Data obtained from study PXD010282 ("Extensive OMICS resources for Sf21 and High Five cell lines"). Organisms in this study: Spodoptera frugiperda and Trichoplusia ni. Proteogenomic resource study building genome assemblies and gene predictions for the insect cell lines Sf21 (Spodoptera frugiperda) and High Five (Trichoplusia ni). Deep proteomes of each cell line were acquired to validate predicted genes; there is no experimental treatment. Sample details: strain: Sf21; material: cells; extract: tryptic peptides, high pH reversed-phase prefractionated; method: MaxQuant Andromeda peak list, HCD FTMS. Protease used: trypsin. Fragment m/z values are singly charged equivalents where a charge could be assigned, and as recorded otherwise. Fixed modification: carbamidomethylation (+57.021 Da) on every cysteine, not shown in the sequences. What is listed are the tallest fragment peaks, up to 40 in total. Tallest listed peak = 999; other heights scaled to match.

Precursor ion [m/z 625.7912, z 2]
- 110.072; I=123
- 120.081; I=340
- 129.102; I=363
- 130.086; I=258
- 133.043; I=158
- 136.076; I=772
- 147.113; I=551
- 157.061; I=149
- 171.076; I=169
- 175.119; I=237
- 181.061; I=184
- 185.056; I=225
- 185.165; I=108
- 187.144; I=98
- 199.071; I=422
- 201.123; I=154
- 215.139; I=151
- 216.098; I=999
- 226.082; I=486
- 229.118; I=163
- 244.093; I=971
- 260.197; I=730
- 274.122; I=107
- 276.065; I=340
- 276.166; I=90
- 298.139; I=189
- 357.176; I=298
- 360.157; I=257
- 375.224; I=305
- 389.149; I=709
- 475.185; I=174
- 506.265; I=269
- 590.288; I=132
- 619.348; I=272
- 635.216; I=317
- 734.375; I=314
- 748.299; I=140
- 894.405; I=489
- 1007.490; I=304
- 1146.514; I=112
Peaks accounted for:
- a2, 216.10
- b2, 244.09
- y2, 260.20
- LCD internal, 389.15
- y1, 147.11
- y7, 894.41
- b2-18, 226.08
- y1-18, 129.10
- CD internal, 276.07
- y6, 734.38
- y3, 375.22
- y8, 1007.49
- b3, 357.18
- y5, 619.35
- y4, 506.27
- y1-17, 130.09
- DLM internal, 360.16
- DLMD internal, 475.19
- DL internal, 229.12
- immonium C(cam), 133.04
- DL-28 internal, 201.12
- LC internal, 274.12
Ranked matches:
1) NELCDLMDIK [99%]
Modifications: only the fixed ones | Theoretical neutral mass: 1249.5683 Da | Bonds covered: 8 of 9 | Organism: Spodoptera frugiperda | Precursor neutral mass: 1249.568 Da | Order not fixed by the main ion series: N1-E2